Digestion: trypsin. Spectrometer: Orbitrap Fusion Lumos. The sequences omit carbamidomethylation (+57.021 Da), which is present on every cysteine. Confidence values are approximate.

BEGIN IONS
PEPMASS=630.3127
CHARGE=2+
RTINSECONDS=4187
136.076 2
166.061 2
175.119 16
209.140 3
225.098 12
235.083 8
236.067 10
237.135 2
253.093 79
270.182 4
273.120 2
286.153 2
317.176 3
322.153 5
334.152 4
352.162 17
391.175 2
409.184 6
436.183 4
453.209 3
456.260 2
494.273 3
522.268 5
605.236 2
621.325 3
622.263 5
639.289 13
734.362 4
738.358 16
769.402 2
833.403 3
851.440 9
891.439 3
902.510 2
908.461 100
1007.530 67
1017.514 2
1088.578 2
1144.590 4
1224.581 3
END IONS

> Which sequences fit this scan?
DHVGLVWYDR [0.99]

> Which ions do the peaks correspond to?
136.08 immonium Y
175.12 y1
209.14 int HV-CO
225.10 a2
235.08 b2-H2O
237.14 int HV
253.09 b2
270.18 int VGL
273.12 y2-NH3
286.15 int VW
334.15 b3-H2O
352.16 b3
391.18 b4-H2O
409.18 b4
436.18 y3-NH3
453.21 y3
456.26 int GLVW
494.27 a5
522.27 b5
622.26 y4-NH3
639.29 y4
738.36 y5
851.44 y6
891.44 y7-NH3
908.46 y7
1007.53 y8
1144.59 y9

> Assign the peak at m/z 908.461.
The m/z 908.461 peak is y7, meaning the last 7 residues (GLVWYDR), charge 1+.

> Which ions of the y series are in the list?
y1, y3, y4, y5, y6, y7, y8 and y9.

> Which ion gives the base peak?
What appears at m/z 908.461 is y7, namely the last 7 residues (GLVWYDR), charge 1+.